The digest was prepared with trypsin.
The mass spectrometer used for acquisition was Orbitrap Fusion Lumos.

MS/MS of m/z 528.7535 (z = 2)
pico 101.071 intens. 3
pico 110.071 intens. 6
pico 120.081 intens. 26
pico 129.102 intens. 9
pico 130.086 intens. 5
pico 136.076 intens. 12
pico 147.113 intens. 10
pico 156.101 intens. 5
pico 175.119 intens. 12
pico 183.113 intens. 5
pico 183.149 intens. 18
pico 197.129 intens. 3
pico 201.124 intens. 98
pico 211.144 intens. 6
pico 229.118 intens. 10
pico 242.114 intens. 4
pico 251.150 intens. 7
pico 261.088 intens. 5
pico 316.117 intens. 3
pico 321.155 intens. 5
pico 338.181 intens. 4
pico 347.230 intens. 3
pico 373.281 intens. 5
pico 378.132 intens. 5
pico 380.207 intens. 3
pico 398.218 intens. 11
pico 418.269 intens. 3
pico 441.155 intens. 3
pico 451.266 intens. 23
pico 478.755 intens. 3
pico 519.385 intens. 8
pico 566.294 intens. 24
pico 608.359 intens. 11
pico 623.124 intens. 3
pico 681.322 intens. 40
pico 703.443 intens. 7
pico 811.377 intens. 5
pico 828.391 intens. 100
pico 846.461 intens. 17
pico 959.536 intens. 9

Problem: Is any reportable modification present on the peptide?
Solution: No reportable modification.

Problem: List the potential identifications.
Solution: DIFDDLYR
Chance of being right: 99%
Alternative assignments: -

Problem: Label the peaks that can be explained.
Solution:
120.081: imm. F
136.076: imm. Y
175.119: y1+
201.124: a2+
229.118: b2+
321.155: y2-NH3+
338.181: y2+
378.132: FDD internal
451.266: y3+
566.294: y4+
681.322: y5+
828.391: y6+

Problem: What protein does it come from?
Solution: AAA+ ATPase domain-containing protein (g.40553, A0A1B6F8M3, Cuerna arida), residues 1783 to 1790; the same sequence is also encoded elsewhere (other genes: 1).

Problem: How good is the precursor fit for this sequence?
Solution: Computed m/z 528.7535, giving +0.1 ppm error.

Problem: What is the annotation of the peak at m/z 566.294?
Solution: The ion y4+ accounts for m/z 566.294: the last 4 residues (DLYR), charge 1+.

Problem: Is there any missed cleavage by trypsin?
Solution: Count: 0.